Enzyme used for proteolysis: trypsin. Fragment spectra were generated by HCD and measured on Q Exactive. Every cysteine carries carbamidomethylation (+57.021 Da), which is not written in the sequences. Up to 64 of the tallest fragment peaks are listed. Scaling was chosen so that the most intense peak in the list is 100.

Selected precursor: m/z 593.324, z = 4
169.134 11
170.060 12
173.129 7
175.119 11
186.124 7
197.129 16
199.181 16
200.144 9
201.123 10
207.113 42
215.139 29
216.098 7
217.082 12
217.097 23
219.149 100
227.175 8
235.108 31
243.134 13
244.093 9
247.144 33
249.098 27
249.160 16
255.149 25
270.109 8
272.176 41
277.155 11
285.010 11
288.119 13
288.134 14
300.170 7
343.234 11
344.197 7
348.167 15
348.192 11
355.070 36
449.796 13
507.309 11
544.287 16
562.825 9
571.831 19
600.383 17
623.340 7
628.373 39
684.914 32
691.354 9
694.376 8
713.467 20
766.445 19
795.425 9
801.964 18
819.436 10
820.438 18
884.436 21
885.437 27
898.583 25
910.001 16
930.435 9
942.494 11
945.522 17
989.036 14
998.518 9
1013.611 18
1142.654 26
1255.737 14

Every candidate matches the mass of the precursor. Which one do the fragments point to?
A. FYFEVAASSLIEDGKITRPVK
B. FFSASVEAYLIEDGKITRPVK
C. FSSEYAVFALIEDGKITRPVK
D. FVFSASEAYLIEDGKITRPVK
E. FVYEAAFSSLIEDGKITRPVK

D

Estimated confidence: secure, 99%
Peak identities:
343.234 y3
600.383 y5
713.467 y6
898.583 y8
449.796 y8++
1013.611 y9
507.309 y9++
1142.654 y10
571.831 y10++
1255.737 y11
628.373 y11++
684.914 y12++
766.445 y13++
801.964 y14++
910.001 y16++
945.522 y17++
989.036 y18++
247.144 b2
562.825 y10-H2O++
219.149 a2
169.134 internal PV-CO
186.124 internal GK
197.129 internal PV
199.181 internal LI-CO
207.113 internal FS-CO
215.139 internal IT
217.082 internal SE
217.097 internal FS-H2O
227.175 internal LI
235.108 internal FS
243.134 internal IE
249.160 internal YL-CO
270.109 internal ASE-H2O
277.155 internal YL
288.119 internal ASE
348.192 internal AYL